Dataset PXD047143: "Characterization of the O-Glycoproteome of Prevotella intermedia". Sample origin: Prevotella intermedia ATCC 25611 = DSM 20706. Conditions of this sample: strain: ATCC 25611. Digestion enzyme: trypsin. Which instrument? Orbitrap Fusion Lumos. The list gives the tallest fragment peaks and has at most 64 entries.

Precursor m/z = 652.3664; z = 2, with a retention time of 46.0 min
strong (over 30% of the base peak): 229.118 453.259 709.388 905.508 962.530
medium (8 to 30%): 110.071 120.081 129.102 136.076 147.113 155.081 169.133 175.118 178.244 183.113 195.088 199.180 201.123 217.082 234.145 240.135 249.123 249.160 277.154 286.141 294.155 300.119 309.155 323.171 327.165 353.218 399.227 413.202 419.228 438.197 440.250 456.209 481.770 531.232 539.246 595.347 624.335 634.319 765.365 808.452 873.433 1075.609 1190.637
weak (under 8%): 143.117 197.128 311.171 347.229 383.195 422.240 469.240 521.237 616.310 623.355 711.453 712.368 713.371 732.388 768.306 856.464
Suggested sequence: IDIGPVNTFISK (confident)
Monoisotopic mass: 1302.7184 Da
Precursor mass error: -0.1 ppm
Share of listed intensity explained: 54%
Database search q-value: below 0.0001
Peak annotations:
| m/z | ion |
|---|---|
| 120.081 | Imm-F |
| 129.102 | y1-H2O |
| 147.113 | y1 |
| 155.081 | int GP |
| 169.133 | int PV-CO |
| 197.128 | int PV |
| 201.123 | a2 |
| 229.118 | b2 |
| 234.145 | y2 |
| 249.123 | int TF |
| 286.141 | int DIG |
| 311.171 | int PVN |
| 347.229 | y3 |
| 383.195 | int DIGP |
| 399.227 | b4 |
| 453.259 | y8^2 |
| 481.770 | y9^2 |
| 595.347 | b6 |
| 709.388 | b7 |
| 808.452 | y7 |
| 905.508 | y8 |
| 962.530 | y9 |
| 1075.609 | y10 |
| 1190.637 | y11 |